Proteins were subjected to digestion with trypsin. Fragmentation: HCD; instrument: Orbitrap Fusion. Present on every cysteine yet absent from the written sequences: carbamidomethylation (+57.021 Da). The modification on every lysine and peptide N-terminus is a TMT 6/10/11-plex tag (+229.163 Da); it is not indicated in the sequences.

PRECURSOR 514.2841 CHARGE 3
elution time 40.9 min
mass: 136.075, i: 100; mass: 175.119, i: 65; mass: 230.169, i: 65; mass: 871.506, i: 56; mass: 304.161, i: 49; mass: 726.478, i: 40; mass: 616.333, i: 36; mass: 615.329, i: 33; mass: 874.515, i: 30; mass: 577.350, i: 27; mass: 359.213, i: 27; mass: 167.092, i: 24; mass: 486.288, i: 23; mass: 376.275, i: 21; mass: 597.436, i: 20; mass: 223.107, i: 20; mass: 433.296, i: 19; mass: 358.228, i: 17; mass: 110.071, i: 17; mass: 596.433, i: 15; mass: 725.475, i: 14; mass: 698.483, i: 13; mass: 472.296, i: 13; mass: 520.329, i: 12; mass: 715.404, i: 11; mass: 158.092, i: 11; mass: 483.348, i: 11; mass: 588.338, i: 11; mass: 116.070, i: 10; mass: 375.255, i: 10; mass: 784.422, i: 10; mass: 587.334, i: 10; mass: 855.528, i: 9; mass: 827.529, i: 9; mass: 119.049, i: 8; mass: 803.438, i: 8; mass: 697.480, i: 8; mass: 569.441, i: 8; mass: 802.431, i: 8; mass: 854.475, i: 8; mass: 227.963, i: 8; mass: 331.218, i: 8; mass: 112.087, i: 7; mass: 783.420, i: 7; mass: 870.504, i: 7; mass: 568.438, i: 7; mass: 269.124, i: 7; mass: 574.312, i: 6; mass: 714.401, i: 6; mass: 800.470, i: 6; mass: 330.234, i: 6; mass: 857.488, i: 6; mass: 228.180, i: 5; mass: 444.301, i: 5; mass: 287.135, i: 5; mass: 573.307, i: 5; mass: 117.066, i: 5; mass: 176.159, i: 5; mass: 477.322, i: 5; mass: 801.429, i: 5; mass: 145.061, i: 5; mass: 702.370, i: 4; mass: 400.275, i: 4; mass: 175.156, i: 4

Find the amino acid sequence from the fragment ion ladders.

Converting the precursor at m/z 514.2841 (3+) to neutral mass gives 1539.830 Da.

y series from the C-terminal end, starting value H2O + H+ (19.018):
y1 376.275: +357.257 = K(+229.16)
y2 433.296: +57.021 = G
y3 520.329: +87.033 = S
y4 577.350: +57.021 = G
The last y ion falls 963.49 short of MH+, which corresponds to a gap (residues unknown)

b-ion series, N-terminus onward, starting at 1.007 (a proton):
b1 358.228: +357.221 = Q with the terminal +229.16
b2 486.288: +128.060 = Q
b3 615.329: +129.041 = E
b4 714.401: +99.072 = V
b5 801.429: +87.028 = S

Across the two ladders, b 801.429 to the complement of y 577.350: 163.07 = Y

The peptide matched here is QQEVSYGSGK; its mass is calculated as 1539.830 Da.

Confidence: confident
Fragment assignments: 136.075 = imm Y, 230.169 = whole tag, 330.234 = a1, 358.228 = b1, 376.275 = y1, 433.296 = y2, 486.288 = b2, 520.329 = y3, 577.350 = y4, 587.334 = a3, 615.329 = b3, 714.401 = b4, 783.420 = b5-H2O, 801.429 = b5